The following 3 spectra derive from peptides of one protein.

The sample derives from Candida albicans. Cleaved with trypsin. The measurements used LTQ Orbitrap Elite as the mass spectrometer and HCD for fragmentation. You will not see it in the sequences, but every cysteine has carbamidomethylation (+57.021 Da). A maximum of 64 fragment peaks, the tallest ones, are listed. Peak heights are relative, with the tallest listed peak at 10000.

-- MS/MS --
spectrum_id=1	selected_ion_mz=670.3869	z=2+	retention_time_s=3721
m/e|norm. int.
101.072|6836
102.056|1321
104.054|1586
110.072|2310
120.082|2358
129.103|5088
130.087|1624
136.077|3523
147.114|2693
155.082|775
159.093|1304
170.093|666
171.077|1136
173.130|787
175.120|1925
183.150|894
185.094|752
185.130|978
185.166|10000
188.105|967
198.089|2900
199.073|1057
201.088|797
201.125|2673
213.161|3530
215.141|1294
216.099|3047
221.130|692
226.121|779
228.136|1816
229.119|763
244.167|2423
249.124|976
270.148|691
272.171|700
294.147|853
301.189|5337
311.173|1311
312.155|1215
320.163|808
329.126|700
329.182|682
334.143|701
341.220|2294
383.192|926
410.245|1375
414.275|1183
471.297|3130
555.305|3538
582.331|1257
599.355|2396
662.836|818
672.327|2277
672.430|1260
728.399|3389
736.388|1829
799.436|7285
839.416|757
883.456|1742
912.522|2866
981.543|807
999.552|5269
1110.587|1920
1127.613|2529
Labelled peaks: 147.114 y1 +K, 244.167 y2 +P, 301.189 y3 +G, 414.275 y4 +L, 471.297 y5 +G, 599.355 y6 +Q, 728.399 y7 +E, 799.436 y8 +A, 912.522 y9 +L, 999.552 y10 +S, 1127.613 y11 +Q, 213.161 b2 +LV, 341.220 b3 +Q, 129.103 y1-18, 130.087 y1-17, 582.331 y6-17, 981.543 y10-18, 1110.587 y11-17, 555.305 y11-18^2, 410.245 b4-18, 185.166 a2, 155.082 GP internal, 173.130 SL-28 internal, 185.130 LA internal, 188.105 QS-28 internal, 198.089 QS-18 internal, 201.088 AE internal, 201.125 SL internal, 216.099 QS internal, 228.136 VQ internal, 311.173 QSL-18 internal, 329.182 QSL internal, 101.072 immonium Q, 102.056 immonium E
ID: LVQSLAEQGLGPK - high, 99%

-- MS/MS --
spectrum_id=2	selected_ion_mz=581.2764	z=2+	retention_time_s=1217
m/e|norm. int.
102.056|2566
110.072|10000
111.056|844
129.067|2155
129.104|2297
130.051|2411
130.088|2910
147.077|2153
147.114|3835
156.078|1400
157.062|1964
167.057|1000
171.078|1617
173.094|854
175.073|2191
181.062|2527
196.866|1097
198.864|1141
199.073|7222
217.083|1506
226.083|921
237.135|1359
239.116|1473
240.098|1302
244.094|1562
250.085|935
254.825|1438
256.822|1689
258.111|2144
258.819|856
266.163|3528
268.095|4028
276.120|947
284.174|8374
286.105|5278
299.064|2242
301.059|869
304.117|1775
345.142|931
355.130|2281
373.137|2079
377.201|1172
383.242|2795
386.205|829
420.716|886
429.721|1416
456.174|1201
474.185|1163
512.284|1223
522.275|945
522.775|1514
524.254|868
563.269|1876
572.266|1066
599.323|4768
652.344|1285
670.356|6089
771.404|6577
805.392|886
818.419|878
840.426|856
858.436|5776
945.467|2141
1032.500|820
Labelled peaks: 147.114 y1 +K, 284.174 y2 +H, 383.242 y3 +V, 512.284 y4 +E, 599.323 y5 +S, 670.356 y6 +A, 771.404 y7 +T, 386.205 y7^2, 858.436 y8 +S, 429.721 y8^2, 945.467 y9 +S, 1032.500 y10 +S, 130.051 b1 +[Acetyl]-S, 217.083 b2 +S, 304.117 b3 +S, 129.104 y1-18, 130.088 y1-17, 266.163 y2-18, 652.344 y6-18, 377.201 y7-18^2, 840.426 y8-18, 420.716 y8-18^2, 199.073 b2-18, 286.105 b3-18, 373.137 b4-18, 474.185 b5-18, 102.056 a1, 276.120 a3, 572.266 prec-18^2, 147.077 SS-28 internal, 157.062 SS-18 internal, 173.094 TA internal, 175.073 SS internal, 237.135 VH internal, 110.072 immonium H
ID: [Acetyl]-SSSSTASEVHK - high, 99%

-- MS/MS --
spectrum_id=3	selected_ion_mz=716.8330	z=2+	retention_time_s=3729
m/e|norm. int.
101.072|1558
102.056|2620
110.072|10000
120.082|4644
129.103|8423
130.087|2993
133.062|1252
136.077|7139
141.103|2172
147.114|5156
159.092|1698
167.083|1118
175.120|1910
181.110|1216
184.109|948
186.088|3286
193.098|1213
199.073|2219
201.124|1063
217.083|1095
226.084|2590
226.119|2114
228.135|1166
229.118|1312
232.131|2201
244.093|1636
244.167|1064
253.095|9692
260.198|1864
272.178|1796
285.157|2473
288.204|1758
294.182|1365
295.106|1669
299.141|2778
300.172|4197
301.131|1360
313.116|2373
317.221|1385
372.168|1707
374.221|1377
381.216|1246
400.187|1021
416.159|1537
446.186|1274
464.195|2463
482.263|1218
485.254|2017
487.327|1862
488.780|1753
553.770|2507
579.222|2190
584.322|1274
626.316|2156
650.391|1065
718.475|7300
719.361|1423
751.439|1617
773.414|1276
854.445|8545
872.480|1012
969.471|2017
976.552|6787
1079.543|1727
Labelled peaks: 147.114 y1 +K, 294.182 y2 +F, 381.216 y3 +S, 482.263 y4 +T, 854.445 y8, 969.471 y9 +D, 553.770 y10^2 +H, 464.195 b3 +YYH, 579.222 b4 +D, 129.103 y1-18, 130.087 y1-17, 446.186 b3-18, 299.141 a2, 226.119 PGA internal, 416.159 YHD internal, 110.072 immonium H, 120.082 immonium F, 136.077 immonium Y
ID: YYHDPGAFTSFK - high, 99%

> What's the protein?
Amino acid permease/ SLC12A domain-containing protein (GNP2, A0A1D8PU37).

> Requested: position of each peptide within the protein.
SSSSTASEVHK (2-12), YYHDPGAFTSFK (238-249), LVQSLAEQGLGPK (366-378).

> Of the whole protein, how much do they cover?
The sequence coverage is 36 of 571 residues, equal to 6%.